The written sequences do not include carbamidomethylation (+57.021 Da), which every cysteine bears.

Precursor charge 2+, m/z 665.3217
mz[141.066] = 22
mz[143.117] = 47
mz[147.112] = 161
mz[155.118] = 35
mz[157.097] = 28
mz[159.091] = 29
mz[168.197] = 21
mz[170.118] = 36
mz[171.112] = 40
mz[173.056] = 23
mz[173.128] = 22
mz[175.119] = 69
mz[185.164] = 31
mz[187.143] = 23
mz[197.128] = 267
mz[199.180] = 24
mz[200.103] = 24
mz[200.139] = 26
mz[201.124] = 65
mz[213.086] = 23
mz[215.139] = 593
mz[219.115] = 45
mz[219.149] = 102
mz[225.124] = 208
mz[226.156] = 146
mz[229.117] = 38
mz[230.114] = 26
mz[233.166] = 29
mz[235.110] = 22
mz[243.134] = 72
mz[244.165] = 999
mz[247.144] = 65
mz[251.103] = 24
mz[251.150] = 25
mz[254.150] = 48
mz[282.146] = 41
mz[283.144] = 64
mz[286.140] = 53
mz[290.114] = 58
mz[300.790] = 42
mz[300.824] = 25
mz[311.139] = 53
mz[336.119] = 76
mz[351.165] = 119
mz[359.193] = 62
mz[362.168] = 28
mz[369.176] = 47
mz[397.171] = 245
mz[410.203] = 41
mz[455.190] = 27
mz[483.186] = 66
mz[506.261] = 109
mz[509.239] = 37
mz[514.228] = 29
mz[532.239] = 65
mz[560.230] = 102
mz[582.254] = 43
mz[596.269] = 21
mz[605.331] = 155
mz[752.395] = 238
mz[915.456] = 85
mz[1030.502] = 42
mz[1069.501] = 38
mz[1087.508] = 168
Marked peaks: y1 +K = 147.112, y2 +P = 244.165, y3 +D = 359.193, y4 +F = 506.261, y5 +V = 605.331, y6 +F = 752.395, y7 +Y = 915.456, y9 +GD = 1087.508, b2 +EL = 243.134, y2-H2O = 226.156, y9-H2O = 1069.501, b2-H2O = 225.124, b3-H2O = 282.146, b4-H2O = 397.171, b5-H2O = 560.230, a2 = 215.139, int(LG-CO) = 143.117, int(LG) = 171.112, int(GD) = 173.056, int(DP) = 213.086, int(FV-CO) = 219.149, int(FV) = 247.144, int(YF-CO) = 283.144, int(LGD) = 286.140, int(YF) = 311.139, int(GDY) = 336.119, int(VFD) = 362.168, int(GDYF) = 483.186, int(FVFD) = 509.239
Top hit: ELGDYFVFDPK (prob. 0.99)
PTMs: none
Elemental formula: C64H88N12O19
Theoretical neutral mass: 1328.6289 Da
Error: -0.0 ppm
Matched intensity: 73%
Backbone bonds with an ion: 8 of 10
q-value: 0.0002
Source protein: Protein diaphanous homolog 1 (Diaph1, F1M775)
Residues: 1110-1120
Measured neutral mass: 1328.629 Da

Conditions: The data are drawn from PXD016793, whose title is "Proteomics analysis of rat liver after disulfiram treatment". The specimen is from Rattus norvegicus. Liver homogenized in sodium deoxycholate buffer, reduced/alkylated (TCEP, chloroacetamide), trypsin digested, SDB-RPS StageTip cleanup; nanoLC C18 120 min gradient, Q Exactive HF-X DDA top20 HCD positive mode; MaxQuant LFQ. Sample conditions: strain: Sprague-Dawley; material: liver; treatment: none (standard diet alone); dose: 0 mg/kg body weight; medium: standard diet; time: 12 weeks. Proteolysis was carried out with trypsin. MS/MS fragmentation: HCD.